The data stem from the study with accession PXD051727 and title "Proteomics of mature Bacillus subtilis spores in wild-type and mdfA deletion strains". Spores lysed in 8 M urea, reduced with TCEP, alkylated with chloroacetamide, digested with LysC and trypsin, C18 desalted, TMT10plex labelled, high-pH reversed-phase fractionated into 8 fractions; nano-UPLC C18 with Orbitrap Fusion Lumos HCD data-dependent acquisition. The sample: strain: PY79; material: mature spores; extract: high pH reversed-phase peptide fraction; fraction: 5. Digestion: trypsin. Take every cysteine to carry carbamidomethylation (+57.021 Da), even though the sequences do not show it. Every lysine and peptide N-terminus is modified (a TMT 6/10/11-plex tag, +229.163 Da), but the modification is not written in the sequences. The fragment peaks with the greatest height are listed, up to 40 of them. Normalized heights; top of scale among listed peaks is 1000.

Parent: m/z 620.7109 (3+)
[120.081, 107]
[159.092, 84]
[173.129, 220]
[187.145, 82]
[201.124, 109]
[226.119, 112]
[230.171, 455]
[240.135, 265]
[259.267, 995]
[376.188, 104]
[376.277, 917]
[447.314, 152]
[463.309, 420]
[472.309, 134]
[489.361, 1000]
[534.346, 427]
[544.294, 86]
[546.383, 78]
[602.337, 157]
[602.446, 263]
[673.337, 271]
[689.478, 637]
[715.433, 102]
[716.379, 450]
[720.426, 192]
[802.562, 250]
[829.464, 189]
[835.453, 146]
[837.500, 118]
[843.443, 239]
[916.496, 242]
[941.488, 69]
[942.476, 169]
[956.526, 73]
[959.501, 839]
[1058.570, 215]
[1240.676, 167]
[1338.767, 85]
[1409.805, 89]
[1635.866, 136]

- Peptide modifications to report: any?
  The answer is yes: oxidation on M4.

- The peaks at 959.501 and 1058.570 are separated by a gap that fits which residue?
  The peaks are 99.069 apart, matching valine (V) with residue mass 99.068.

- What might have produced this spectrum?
  SPDM(ox)IIGVLSILK (prob. 90%)

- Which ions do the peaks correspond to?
  173.129 LS-CO internal, 201.124 LS internal, 230.171 tag ion, 376.277 y1, 489.361 y2, 602.446 y3, 689.478 y4, 715.433 y11-NH3^2, 802.562 y5, 959.501 b7, 1058.570 b8, 1240.676 b10-H2O